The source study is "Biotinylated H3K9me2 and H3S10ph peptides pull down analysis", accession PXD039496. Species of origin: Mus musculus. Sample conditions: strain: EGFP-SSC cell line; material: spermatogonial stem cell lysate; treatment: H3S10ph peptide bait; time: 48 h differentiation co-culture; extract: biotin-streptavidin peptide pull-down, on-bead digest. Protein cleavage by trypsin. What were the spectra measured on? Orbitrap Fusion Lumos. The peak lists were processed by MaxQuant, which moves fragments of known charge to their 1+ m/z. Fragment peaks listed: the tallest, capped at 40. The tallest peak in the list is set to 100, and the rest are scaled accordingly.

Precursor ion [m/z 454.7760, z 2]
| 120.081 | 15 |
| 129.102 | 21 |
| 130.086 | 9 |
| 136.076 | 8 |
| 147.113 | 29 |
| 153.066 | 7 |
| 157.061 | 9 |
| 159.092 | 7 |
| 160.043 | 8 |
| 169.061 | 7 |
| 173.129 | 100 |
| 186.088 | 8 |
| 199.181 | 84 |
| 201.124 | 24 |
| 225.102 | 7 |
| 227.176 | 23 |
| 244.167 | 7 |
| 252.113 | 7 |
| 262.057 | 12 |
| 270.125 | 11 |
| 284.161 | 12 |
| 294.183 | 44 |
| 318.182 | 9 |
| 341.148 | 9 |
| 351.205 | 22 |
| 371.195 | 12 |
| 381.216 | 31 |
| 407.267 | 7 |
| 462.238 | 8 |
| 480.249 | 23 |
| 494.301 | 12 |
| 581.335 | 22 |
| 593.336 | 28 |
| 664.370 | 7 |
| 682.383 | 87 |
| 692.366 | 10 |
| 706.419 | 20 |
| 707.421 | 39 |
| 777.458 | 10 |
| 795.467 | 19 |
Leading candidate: LLTSLSFK
Confidence in the match: firm, 99%
Modified residues: none
Molecular formula: C43H73N9O12
Calculated monoisotopic mass: 907.5379 Da
Bonds covered: 7 of 7
Species: Mus musculus
Measured neutral mass: 907.537 Da
Peptide ends: one end was not made by the enzyme
Order taken from the database: none
Peak labels: {"120.081": "immonium F", "129.102": "y1-H2O", "130.086": "y1-NH3", "147.113": "y1", "173.129": "int. SL-CO", "199.181": "a2", "201.124": "int. SL", "227.176": "b2", "294.183": "y2", "381.216": "y3", "494.301": "y4", "581.335": "y5", "664.370": "y6-H2O", "682.383": "y6", "777.458": "y7-H2O", "795.467": "y7"}